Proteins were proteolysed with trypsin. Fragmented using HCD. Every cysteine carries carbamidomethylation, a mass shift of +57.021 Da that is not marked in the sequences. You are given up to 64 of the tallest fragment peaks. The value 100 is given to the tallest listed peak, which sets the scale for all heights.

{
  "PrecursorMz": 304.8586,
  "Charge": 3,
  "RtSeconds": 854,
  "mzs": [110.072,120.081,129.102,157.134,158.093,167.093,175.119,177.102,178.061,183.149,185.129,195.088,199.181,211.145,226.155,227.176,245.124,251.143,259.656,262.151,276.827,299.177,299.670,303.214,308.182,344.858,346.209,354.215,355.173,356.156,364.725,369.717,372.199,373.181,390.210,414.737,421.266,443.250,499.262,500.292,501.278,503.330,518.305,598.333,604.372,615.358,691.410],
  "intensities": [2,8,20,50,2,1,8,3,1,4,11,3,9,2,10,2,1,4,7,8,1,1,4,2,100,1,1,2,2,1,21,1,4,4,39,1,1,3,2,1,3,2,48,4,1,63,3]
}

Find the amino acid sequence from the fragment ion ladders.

Precursor neutral mass is 911.554 Da (m/z 304.8586, charge state 3+).

y series (read from the C-terminus; start 19.018, water plus a proton):
y1 175.119: +156.101 = R
y2 262.151: +87.032 = S
y3 390.210: +128.059 = Q
y4 518.305: +128.095 = K
y5 615.358: +97.053 = P
MH+ minus the last y ion: 297.20 = a stretch that the mass alone does not identify

That gives [297.20 Da]PKQSR; these steps do not settle the rest.

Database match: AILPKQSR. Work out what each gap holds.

297.20 = AIL (calculated 297.205)
Its calculated mass is 911.555 Da, and the precursor gives 911.554.

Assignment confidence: very strong, 99%
Peak labels: y5++ = 308.182, y5 = 615.358, a2 = 157.134, y4 = 518.305, y3 = 390.210, y6++ = 364.725, b2 = 185.129, int. PK = 226.155, int. IL-CO = 199.181, y2 = 262.151, y1 = 175.119, y4++ = 259.656, y5-NH3++ = 299.670, y3-NH3 = 373.181, y4-NH3++ = 251.143, int. LP-CO = 183.149, y5-NH3 = 598.333, y3-H2O = 372.199, y4-NH3 = 501.278, int. IL = 227.176, int. LP = 211.145, int. PKQ = 354.215, y1-NH3 = 158.093, y5-H2O++ = 299.177, y2-NH3 = 245.124, y4-H2O = 500.292, y7++ = 421.266